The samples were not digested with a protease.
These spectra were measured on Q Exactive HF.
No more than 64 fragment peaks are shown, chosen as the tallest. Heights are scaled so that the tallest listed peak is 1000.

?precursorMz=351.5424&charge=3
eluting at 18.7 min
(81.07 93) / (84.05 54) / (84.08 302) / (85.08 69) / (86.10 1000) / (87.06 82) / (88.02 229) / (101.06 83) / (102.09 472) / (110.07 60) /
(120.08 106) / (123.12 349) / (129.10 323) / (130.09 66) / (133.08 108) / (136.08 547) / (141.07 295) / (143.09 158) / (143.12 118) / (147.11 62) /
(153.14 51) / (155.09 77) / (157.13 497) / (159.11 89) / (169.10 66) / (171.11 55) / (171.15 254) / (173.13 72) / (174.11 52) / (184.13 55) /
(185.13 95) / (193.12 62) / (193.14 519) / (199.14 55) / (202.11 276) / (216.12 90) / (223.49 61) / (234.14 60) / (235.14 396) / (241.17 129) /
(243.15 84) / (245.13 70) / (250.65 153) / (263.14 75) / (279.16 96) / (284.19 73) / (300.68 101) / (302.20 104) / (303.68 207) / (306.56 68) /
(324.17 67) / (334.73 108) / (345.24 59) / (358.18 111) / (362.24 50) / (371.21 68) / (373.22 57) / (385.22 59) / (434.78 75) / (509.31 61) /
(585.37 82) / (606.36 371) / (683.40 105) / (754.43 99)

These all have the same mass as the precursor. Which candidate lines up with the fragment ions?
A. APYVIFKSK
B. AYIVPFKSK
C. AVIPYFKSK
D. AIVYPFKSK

Option D.

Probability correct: 99%
Assigned peaks: 84.08 imm. K-17 | 86.10 imm. L/I | 120.08 imm. F | 129.10 y_1-18 | 130.09 y_1-17 | 136.08 imm. Y | 147.11 y_1 | 157.13 a_2 | 185.13 b_2 | 234.14 y_2 | 303.68 y_5^2 | 362.24 y_3 | 373.22 int. PFK | 385.22 y_6^2 | 509.31 y_4 | 606.36 y_5